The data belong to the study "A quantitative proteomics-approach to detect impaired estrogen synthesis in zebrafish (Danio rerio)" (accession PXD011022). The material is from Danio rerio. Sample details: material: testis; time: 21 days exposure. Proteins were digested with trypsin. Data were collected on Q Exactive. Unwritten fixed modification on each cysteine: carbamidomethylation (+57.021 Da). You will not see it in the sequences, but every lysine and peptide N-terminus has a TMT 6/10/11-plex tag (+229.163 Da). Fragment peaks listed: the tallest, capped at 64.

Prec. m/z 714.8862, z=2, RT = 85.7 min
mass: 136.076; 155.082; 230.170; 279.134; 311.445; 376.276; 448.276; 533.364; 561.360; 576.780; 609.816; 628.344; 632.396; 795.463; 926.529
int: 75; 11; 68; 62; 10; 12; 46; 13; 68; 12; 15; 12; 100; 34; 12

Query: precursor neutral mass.
Mass (neutral) 1427.758 Da, computed as (m/z − 1.00728) × 2.

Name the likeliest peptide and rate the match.
AFLAYNQIPY 99%

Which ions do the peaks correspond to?
136.076 (Imm-Y), 230.170 (tag ion), 279.134 (y(2)), 448.276 (b(2)), 533.364 (a(3)), 561.360 (b(3)), 632.396 (b(4)), 795.463 (b(5))

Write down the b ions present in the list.
b2, b3, b4 and b5.

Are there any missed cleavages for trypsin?
No missed sites.

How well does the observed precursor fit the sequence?
Calculated m/z 714.8899 implies an error of -5.1 ppm.

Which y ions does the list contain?
y2.